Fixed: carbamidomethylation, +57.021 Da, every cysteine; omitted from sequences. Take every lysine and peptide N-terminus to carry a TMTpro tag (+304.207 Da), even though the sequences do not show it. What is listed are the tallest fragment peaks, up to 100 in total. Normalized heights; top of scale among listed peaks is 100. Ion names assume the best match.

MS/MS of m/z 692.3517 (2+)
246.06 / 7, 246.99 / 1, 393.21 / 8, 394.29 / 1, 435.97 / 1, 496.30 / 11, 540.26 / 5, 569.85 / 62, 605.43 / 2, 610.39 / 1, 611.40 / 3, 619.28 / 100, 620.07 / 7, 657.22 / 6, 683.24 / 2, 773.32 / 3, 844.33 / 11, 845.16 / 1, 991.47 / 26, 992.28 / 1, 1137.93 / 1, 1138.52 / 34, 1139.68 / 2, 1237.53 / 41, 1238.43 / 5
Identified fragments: 246.06 is y(2), 393.21 is y(3), 540.26 is y(4), 611.40 is y(5), 773.32 is b(4), 844.33 is b(5), 991.47 is b(6), 1138.52 is b(7), 1237.53 is b(8), 683.24 is precursor-H2O++, 394.29 is y(3) 13C, 845.16 is b(5) 13C, 992.28 is b(6) 13C, 1139.68 is b(7) 13C, 1238.43 is b(8) 13C
Leading candidate: MSSYAFFVQ
Conf.: 0.99
Molecular formula: C59[13C]7H95N11[15N]2O17S | Calculated monoisotopic mass: 1382.6865 Da | Error: +1.7 ppm | Backbone bonds with an ion: 5 of 8 | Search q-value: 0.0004 | Cleavage: one end was not made by the enzyme

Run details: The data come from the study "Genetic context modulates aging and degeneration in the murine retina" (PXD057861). Organism of origin: Mus musculus. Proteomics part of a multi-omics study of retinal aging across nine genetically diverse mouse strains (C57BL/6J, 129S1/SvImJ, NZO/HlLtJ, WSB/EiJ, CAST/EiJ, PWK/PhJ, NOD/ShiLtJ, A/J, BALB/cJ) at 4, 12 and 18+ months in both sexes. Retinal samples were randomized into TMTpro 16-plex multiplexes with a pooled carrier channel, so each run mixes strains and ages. Conditions of this sample: material: retina; mixed conditions: nine mouse strains at 4, 12 and 18 months, both sexes, plus pooled carrier channel. The peptides come from proteins digested with trypsin. Fragmentation by CID; spectra measured on Orbitrap Eclipse. Fragments were measured at unit resolution, so match them within 0.5 m/z.